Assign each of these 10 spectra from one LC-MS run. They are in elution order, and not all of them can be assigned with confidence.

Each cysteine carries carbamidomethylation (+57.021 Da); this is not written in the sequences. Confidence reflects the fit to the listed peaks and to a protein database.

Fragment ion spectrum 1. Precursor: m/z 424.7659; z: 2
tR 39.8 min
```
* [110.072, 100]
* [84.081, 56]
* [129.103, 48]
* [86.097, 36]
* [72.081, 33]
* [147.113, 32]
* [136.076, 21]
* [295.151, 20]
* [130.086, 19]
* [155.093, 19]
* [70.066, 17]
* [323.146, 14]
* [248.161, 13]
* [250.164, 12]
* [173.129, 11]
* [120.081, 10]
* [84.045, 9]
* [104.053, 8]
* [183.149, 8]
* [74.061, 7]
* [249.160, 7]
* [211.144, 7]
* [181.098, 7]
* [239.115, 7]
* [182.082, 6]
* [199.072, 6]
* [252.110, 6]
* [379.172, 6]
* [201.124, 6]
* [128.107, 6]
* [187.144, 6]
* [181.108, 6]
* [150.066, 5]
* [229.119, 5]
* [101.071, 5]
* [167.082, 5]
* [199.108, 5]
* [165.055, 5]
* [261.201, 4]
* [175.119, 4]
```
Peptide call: no confident match

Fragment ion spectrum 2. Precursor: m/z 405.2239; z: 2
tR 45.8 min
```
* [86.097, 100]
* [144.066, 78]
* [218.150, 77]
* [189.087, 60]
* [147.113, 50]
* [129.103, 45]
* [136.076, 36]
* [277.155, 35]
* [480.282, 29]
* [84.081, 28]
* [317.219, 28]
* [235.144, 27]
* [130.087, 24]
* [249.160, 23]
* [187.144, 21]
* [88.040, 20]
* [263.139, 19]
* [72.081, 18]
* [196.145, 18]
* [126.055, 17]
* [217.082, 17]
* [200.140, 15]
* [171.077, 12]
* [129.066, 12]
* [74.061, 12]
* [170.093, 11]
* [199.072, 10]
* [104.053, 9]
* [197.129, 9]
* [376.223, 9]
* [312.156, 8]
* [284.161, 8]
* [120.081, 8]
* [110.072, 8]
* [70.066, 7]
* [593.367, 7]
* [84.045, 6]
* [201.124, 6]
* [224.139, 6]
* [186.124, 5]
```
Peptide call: DTIYVAK
Conf.: 90%
Modifications: none; Matched intensity: 75%; Bond coverage: 5 of 6
What each peak is:
| m/z | ion |
|---|---|
| 86.097 | imm(L/I) |
| 218.150 | y2 |
| 189.087 | a2 |
| 147.113 | y1 |
| 129.103 | y1-H2O |
| 136.076 | imm(Y) |
| 277.155 | internal-IY |
| 480.282 | y4 |
| 84.081 | imm(K-NH3) |
| 317.219 | y3 |
| 235.144 | internal-YV-CO |
| 130.087 | y1-NH3 |
| 249.160 | internal-IY-CO |
| 88.040 | a1 |
| 263.139 | internal-YV |
| 72.081 | imm(V) |
| 217.082 | b2 |
| 200.140 | y2-H2O |
| 74.061 | imm(T) |
| 199.072 | b2-H2O |
| 376.223 | internal-IYV |
| 312.156 | b3-H2O |
| 593.367 | y5 |
| 201.124 | y2-NH3 |

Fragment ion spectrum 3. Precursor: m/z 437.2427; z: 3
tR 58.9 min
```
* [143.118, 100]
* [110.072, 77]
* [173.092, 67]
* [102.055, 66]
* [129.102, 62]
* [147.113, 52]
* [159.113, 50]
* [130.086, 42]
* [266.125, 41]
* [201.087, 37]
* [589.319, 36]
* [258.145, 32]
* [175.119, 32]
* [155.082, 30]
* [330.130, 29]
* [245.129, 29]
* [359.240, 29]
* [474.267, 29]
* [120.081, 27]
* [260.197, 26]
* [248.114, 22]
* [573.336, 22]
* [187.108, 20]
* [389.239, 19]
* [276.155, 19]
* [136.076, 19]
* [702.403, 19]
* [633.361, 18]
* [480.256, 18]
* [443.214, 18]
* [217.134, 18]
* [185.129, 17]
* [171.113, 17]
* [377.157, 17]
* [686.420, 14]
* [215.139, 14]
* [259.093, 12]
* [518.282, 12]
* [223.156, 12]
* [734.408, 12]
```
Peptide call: unidentified

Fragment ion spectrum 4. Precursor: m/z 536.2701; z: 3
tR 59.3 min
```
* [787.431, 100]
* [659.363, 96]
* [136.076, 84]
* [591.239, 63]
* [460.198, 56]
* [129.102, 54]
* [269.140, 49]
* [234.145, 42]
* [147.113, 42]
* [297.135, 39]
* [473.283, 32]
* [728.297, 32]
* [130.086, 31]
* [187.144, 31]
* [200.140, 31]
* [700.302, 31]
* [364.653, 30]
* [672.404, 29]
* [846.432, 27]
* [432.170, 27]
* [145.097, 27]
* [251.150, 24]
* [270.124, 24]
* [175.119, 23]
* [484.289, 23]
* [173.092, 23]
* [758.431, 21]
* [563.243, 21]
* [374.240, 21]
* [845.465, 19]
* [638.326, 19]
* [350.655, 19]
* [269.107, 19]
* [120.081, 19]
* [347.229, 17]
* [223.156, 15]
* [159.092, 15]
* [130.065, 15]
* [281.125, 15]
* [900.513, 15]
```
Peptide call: LSHDQQFLYVSNR
Conf.: 35%
Also possible: other, 65%
What each peak is:
| m/z | ion |
|---|---|
| 136.076 | imm(Y) |
| 175.119 | y1 |
| 638.326 | y5 |
| 120.081 | imm(F) |

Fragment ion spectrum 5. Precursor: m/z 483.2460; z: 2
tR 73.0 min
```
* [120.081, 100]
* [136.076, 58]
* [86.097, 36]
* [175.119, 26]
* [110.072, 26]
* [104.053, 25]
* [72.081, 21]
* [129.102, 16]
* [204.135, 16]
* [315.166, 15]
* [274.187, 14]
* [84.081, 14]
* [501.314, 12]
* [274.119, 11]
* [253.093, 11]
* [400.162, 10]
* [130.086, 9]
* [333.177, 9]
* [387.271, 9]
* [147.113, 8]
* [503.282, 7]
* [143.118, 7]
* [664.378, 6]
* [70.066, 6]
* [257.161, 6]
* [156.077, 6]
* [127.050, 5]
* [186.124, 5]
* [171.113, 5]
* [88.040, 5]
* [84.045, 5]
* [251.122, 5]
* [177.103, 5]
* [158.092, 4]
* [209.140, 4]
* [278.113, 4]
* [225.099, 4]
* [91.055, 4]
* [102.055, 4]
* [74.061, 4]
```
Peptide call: not identified

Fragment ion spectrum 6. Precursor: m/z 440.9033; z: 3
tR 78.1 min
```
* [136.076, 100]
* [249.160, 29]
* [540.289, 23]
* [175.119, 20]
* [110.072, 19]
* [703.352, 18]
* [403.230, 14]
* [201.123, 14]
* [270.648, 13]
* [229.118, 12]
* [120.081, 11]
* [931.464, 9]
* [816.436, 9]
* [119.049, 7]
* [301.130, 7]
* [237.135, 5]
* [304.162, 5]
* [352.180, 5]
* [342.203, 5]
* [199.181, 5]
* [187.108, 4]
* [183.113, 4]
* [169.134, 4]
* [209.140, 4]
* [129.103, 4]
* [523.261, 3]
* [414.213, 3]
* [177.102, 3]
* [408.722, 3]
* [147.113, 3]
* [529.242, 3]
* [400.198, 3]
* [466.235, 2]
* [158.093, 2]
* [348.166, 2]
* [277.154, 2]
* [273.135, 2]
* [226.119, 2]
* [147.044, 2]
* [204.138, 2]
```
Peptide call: unassigned

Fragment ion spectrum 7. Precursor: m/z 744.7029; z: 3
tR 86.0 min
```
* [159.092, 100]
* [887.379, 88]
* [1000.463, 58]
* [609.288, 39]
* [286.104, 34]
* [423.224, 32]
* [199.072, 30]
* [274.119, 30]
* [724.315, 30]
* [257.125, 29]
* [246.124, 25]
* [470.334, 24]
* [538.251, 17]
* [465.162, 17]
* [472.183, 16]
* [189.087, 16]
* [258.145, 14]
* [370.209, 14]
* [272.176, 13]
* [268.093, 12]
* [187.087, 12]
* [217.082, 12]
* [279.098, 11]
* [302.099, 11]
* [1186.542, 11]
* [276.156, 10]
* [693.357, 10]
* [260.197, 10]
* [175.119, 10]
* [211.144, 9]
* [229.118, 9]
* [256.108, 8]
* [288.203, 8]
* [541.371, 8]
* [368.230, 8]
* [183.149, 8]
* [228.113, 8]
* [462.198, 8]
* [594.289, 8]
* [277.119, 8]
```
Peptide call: not identified
A peptide near this m/z would explain some peaks: DTSWIYDADFEK/2 at m/z 745.33, with b2 217.082, y2 276.156, y3 423.224, y4 538.251, y5 609.288, y6 724.315, y7 887.379, y8 1000.463, y9 1186.542

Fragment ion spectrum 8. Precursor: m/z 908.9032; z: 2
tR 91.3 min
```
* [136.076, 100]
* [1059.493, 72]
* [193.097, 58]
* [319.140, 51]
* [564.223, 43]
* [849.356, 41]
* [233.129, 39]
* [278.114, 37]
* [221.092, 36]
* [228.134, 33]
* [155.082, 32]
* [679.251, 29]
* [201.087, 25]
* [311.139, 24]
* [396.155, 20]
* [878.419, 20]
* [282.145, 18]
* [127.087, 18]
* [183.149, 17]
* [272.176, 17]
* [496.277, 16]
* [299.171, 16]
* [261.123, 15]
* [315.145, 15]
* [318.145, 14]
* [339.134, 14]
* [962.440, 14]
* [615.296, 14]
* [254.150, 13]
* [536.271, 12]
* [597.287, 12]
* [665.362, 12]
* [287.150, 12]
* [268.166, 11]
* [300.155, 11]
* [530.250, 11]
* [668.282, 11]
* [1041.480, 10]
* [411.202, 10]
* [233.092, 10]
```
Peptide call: none found

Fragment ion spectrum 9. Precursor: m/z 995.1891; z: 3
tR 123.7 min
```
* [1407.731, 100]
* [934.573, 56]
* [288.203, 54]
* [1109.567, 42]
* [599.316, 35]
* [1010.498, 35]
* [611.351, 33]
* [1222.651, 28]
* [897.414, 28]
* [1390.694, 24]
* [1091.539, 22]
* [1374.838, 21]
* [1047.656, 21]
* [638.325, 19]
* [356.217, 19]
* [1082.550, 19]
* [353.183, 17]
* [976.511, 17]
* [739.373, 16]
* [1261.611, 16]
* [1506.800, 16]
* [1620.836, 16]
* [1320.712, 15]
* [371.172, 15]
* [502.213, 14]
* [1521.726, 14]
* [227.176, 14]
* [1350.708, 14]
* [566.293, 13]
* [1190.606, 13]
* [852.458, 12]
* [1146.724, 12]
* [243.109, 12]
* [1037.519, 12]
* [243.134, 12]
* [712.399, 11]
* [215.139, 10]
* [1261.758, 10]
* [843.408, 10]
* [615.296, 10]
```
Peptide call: no confident match
A peptide near this m/z would explain some peaks: ILELMEAVDTYIPTPER/2 at m/z 995.51, with b2 227.176, b3 356.217, y5 599.316, y6 712.399, y8 976.511, y9 1091.539, y10 1190.606, y12 1390.694, y13 1521.726

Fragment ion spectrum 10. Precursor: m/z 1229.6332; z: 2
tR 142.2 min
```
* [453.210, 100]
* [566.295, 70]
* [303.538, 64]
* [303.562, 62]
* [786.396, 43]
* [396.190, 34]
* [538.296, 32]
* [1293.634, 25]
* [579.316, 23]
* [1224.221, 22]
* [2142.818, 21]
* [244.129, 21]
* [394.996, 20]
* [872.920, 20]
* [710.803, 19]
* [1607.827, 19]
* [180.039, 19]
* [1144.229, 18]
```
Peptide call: not identified

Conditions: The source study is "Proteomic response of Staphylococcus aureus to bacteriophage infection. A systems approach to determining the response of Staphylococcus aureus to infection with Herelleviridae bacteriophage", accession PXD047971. The sample was prepared from Staphylococcus aureus. Cells were lysed with lysostaphin and deoxycholate, reduced with TCEP, alkylated with chloroacetamide, precipitated with chloroform-methanol, digested with trypsin and desalted on C18. Analysis was by nanoLC reversed-phase C18 on a Q Exactive HF-X with nano-ESI. Sample details: strain: SA191REV (sequence type 239); material: cells; medium: LB. The peptides come from proteins digested with trypsin.